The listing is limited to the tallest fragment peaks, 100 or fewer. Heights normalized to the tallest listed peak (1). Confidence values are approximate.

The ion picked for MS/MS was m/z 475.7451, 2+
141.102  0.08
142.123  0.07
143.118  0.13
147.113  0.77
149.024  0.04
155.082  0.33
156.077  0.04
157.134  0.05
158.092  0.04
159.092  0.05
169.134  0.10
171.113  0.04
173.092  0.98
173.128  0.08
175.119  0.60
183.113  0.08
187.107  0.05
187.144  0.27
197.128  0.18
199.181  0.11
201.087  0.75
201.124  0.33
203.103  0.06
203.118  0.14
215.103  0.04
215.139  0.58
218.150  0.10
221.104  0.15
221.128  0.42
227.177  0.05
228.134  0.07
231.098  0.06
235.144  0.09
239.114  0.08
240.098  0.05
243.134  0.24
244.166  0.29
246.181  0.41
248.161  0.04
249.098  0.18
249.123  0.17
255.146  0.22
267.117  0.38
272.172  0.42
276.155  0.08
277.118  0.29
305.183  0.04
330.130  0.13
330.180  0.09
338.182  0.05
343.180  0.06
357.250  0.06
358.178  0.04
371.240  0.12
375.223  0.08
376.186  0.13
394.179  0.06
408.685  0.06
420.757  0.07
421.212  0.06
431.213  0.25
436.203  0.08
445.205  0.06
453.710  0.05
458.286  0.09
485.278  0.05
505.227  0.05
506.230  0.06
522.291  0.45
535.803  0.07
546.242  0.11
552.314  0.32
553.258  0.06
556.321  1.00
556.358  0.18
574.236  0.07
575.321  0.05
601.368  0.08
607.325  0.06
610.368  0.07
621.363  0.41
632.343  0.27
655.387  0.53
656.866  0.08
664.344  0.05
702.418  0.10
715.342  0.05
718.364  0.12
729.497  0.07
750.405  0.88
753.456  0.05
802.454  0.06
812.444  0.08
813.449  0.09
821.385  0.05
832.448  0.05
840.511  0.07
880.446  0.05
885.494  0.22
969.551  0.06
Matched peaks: y1 at 147.11 | y2 at 246.18 | y3 at 375.22 | y4 at 522.29 | y5 at 621.36 | y6 at 750.41 | b2 at 201.09 | b3 at 330.13 | a2 at 173.09 | int EVF-H2O at 358.18 | int EVF at 376.19 | int EEVF at 505.23
Candidate peptides: {"AEEVFEVK": 0.99}
Calculated monoisotopic mass: 949.4757 Da
Precursor error: -0.0 ppm
Explained intensity: 29%
Backbone bonds with an ion: 6 of 7
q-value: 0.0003
From protein: Neuralized-like protein 4 (Neurl4, Q5NCX5)
Residues: 954-961
Organism: Mus musculus

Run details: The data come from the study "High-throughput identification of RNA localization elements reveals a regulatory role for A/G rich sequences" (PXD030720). The sample was sourced from Mus musculus. Sample details: material: RNA pull-down eluate from differentiated neuronal cell lysate; extract: desthiobiotinylated RNA affinity purification. Digestion: trypsin. The mass spectrometer used for acquisition was Q Exactive HF. Multiply charged fragments may be listed at their singly charged m/z, since the data were charge-deconvoluted.